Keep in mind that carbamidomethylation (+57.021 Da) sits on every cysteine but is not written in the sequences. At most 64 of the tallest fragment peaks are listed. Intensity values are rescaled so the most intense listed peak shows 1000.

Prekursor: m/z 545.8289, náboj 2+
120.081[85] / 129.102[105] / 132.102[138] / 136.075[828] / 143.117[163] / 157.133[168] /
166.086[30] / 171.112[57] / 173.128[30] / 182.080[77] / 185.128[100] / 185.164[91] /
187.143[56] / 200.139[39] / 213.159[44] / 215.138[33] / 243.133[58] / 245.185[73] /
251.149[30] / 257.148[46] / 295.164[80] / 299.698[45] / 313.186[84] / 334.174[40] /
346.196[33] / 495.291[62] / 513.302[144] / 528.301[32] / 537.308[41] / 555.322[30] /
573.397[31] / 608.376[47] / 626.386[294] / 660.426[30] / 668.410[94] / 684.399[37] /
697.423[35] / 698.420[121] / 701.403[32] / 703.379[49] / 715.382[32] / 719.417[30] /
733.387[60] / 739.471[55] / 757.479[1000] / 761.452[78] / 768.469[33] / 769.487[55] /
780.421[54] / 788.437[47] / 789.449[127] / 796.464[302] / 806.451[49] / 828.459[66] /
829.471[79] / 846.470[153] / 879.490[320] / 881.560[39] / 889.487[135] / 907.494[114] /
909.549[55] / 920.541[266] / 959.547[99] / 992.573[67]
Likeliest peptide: GLYPSKSIIL
Conf.: 0.50
Not ruled out: GLYPSKSILL, 0.50
Peak assignments under the best match: 132.102: y1; 136.075: Y immonium; 143.117: a2; 171.112: b2; 245.185: y2; 313.186: PSK internal; 334.174: b3; 513.302: PSKSI internal; 573.397: y5; 626.386: PSKSII internal; 660.426: y6; 715.382: b7-H2O; 733.387: b7; 739.471: y7-H2O; 757.479: y7; 828.459: b8-H2O; 846.470: b8; 920.541: y8; 959.547: b9

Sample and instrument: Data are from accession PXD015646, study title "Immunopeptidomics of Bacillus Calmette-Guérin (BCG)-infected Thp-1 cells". Experimental condition: organism: Homo sapiens infected with Mycobacterium bovis BCG; strain: THP-1; material: macrophage-like cells (PMA-differentiated); treatment: infection with BCG-GFP; extract: HLA class I-bound peptides (W6/32 immunoprecipitation); fraction: pooled odd HPLC fractions. Undigested sample; no protease applied. Instrument for these spectra: Orbitrap Fusion Lumos.